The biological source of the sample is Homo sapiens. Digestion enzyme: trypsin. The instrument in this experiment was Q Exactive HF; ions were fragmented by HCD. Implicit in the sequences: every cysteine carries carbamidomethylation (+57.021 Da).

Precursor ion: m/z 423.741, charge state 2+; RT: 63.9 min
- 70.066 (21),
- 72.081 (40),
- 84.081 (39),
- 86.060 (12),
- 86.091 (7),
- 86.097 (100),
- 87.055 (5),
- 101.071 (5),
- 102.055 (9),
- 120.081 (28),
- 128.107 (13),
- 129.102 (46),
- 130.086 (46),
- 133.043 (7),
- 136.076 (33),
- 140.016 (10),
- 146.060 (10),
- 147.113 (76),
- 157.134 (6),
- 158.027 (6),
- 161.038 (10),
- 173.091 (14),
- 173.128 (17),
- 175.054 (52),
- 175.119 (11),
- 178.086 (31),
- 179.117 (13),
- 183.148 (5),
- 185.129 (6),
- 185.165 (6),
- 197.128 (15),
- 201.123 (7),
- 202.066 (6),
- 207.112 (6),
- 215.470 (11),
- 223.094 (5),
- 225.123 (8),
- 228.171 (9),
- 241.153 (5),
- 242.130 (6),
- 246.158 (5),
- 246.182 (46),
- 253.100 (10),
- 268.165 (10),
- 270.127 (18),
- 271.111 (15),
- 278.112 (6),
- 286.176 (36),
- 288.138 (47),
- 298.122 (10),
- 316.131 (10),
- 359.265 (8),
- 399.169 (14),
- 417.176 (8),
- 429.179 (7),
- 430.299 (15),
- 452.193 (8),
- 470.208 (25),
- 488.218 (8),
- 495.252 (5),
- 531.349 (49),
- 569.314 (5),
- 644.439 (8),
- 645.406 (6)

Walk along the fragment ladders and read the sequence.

Neutral precursor mass: 845.467 Da, from m/z 423.741 at charge 2+.

y series, read from the C-terminus, starting from water plus a proton (19.018):
y1 147.113: +128.095 = K
y2 246.182: +99.069 = V
y3 359.265: +113.083 = L/I
y4 430.299: +71.034 = A
y5 531.349: +101.050 = T
y6 644.439: +113.090 = L/I
Delta (MH+ - last y): 202.04 = an unresolved gap

b ladder, read from the N-terminal end, beginning with a proton (1.007):
b2 316.131: +315.124 = a mass that would fit E + W
b3 417.176: +101.045 = T
b4 488.218: +71.042 = A
From the final b ion to the full peptide (MH+, water subtracted): 340.25 = an unresolved gap

Result: [gap 202.04]LTALVK, incomplete where a mass is shown. Leu and Ile weigh the same, so both are written L.

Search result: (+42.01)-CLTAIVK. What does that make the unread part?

202.04: (+42.01)-C(+57.02), 202.041 by calculation
Total: 845.468 Da calculated, 845.467 Da from the precursor.

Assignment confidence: good
Fragment ions:
72.081 → Imm-V
84.081 → Imm-K-NH3
86.097 → Imm-L/I
129.102 → y1-H2O
130.086 → y1-NH3
133.043 → Imm-C(cam)
147.113 → y1
157.134 → internal AI-CO
173.091 → internal TA
175.054 → a1
185.129 → internal AI
228.171 → y2-H2O
246.182 → y2
268.165 → internal LTA-H2O
286.176 → internal LTA
288.138 → a2
298.122 → b2-H2O
316.131 → b2
359.265 → y3
399.169 → b3-H2O
417.176 → b3
430.299 → y4
470.208 → b4-H2O
488.218 → b4
531.349 → y5
644.439 → y6